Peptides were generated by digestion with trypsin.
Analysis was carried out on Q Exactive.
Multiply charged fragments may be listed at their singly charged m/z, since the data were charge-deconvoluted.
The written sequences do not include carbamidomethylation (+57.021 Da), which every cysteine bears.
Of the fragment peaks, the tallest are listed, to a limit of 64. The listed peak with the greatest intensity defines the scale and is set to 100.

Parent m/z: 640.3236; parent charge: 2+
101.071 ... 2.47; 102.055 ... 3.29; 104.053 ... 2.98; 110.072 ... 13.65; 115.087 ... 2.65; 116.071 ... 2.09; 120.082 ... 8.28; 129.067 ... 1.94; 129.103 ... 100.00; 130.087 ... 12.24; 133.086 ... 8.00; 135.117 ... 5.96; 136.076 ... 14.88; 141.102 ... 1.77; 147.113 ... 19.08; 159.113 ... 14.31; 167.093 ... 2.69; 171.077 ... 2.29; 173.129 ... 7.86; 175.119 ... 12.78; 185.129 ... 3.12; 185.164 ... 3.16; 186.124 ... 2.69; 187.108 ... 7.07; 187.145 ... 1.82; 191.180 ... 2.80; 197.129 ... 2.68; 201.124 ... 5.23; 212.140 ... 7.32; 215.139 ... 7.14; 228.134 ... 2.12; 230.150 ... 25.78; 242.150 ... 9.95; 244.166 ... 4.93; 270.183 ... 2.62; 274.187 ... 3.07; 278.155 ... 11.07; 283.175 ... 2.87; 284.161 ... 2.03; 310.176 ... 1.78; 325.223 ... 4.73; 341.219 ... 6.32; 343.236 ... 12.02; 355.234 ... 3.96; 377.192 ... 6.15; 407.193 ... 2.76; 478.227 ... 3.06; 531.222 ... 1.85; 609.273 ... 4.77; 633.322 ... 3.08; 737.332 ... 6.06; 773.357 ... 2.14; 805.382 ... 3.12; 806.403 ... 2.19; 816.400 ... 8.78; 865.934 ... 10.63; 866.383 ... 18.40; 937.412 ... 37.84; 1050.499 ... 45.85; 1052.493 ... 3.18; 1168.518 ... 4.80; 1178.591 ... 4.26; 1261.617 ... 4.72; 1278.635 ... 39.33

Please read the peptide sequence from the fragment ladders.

From precursor m/z 640.3236 and charge 2+, the neutral mass comes to 1278.633 Da.

Beginning at water plus a proton (19.018), read the y ions from the C-terminus:
y1 147.113: +128.095 = K
y2 278.155: +131.042 = M
y3 407.193: +129.038 = E
y4 478.227: +71.034 = A
y5 609.273: +131.046 = M
y6 737.332: +128.059 = Q
y7 866.383: +129.051 = E
y8 937.412: +71.029 = A
y9 1050.499: +113.087 = L/I
y10 1178.591: +128.092 = K
Gap between the last y ion and the whole peptide (MH+): 101.05 = T

b series, reading in from the N-terminus, initial value a proton (1.007):
b2 230.150: +229.143 = a gap that could be K + T
b3 343.236: +113.086 = L/I

The peptide matched here is TKLAEQMAEMK; its mass is calculated as 1278.631 Da. The mass differences alone cannot distinguish L from I.

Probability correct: 99%
Matched peaks: 101.071 imm. Q, 102.055 imm. E, 104.053 imm. M, 129.103 y1-H2O, 130.087 y1-NH3, 147.113 y1, 212.140 b2-H2O, 230.150 b2, 278.155 y2, 325.223 b3-H2O, 343.236 b3, 407.193 y3, 478.227 y4, 609.273 y5, 737.332 y6, 866.383 y7, 937.412 y8, 1050.499 y9, 1178.591 y10